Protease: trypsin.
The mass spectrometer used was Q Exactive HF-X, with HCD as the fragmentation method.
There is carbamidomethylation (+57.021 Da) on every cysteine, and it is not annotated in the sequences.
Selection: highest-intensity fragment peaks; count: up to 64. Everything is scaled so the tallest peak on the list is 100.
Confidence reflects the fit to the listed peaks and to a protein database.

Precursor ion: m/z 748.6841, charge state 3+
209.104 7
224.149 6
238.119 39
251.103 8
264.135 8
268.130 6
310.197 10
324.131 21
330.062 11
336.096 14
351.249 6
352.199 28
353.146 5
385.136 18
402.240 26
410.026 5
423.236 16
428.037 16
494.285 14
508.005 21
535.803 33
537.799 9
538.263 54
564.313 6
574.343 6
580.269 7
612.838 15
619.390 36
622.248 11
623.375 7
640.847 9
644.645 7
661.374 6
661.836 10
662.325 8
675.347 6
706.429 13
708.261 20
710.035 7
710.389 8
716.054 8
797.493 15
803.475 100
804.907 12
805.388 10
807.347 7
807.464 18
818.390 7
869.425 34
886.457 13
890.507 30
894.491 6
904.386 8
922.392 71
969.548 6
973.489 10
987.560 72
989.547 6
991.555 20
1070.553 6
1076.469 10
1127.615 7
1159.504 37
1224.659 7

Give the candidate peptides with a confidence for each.
TLHADPGDDPGT(+79.97)PSPSPEVIR(+6.02)
Confidence: 99%

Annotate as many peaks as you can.
209.10 = int(HA), 310.20 = y5++, 324.13 = int(HAD), 336.10 = int(PGT(+79.97)), 352.20 = b3+, 385.14 = int(DPGD), 402.24 = y7++, 423.24 = b4+, 494.29 = y9++, 535.80 = y10-H3PO4++, 538.26 = b5+, 564.31 = y11-H3PO4++, 612.84 = y12-H3PO4++, 619.39 = y5+, 803.48 = y7+, 804.91 = y16-H3PO4++, 890.51 = y8+, 904.39 = b9-H2O+, 922.39 = b9+, 969.55 = y9-H2O+, 987.56 = y9+, 1076.47 = b11+, 1127.62 = y11-H3PO4+, 1159.50 = b12-H3PO4+

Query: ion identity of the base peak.
m/z: 803.475 | Ion: y7+ | Description: the last 7 residues (PSPEVIR), charge 1+

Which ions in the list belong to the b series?
b3, b4, b5, b9 and b11.

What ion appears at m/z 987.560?
m/z 987.560 = y9+; the last 9 residues (PSPSPEVIR), charge 1+.